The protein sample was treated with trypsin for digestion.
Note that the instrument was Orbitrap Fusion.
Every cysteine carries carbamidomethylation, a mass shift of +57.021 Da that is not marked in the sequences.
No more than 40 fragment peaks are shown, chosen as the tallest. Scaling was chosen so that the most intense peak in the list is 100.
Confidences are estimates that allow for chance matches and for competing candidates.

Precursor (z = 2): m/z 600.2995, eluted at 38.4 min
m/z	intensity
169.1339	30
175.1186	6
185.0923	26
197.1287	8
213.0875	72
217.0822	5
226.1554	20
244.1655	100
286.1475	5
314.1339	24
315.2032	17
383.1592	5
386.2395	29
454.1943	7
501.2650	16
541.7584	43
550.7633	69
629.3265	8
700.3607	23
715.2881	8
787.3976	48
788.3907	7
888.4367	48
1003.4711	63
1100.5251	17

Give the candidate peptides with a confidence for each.
VPDTSAQDAAPK
Conf.: firm, 99%
Could also be: -

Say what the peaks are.
y2: 244.1655
internal PD: 213.0875
y11^2: 550.7633
y10: 1003.4711
y9: 888.4367
y8: 787.3976
y11-H2O^2: 541.7584
a2: 169.1339
y4: 386.2395
internal PD-CO: 185.0923
internal PDT: 314.1339
y7: 700.3607
y2-H2O: 226.1554
y11: 1100.5251
y3: 315.2032
y5: 501.2650
y6: 629.3265
b2: 197.1287
internal DT: 217.0822

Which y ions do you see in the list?
y2, y3, y4, y5, y6, y7, y8, y9, y10 and y11.

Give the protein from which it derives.
DNA-binding response regulator PetR (petR, Q5LX38, Ruegeria pomeroyi), residues 123 to 134.

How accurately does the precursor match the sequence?
The theoretical m/z is 600.2988, which gives an error of +1.2 ppm.